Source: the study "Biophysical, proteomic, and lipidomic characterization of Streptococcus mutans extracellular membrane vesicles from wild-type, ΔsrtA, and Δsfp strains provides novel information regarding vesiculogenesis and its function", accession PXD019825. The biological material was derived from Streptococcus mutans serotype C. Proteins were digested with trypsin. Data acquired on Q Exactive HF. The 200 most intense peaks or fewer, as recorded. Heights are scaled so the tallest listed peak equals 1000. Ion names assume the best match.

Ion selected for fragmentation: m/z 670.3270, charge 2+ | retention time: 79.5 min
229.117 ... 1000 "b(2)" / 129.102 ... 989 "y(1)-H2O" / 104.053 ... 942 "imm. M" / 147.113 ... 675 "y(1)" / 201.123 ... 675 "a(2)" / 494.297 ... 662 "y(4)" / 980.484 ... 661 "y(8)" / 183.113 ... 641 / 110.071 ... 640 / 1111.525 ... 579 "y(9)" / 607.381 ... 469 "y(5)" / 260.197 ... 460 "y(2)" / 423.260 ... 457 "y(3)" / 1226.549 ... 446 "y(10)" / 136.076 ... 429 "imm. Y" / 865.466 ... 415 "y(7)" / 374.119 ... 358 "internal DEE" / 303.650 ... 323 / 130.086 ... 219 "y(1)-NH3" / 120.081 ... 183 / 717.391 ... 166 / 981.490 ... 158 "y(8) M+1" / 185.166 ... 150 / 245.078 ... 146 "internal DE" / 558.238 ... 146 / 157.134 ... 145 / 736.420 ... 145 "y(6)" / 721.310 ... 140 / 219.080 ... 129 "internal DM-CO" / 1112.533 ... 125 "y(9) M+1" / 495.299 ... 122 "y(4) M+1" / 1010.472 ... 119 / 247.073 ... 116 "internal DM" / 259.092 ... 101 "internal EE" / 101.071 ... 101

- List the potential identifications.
  #1 LDMDEEIAYIK (0.99)

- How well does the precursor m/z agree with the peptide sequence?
  The theoretical value, m/z 670.3261, yields a relative error of +1.3 ppm.

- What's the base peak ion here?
  m/z 229.117 is assigned as b(2), that is, the first 2 residues (LD), charge 1+.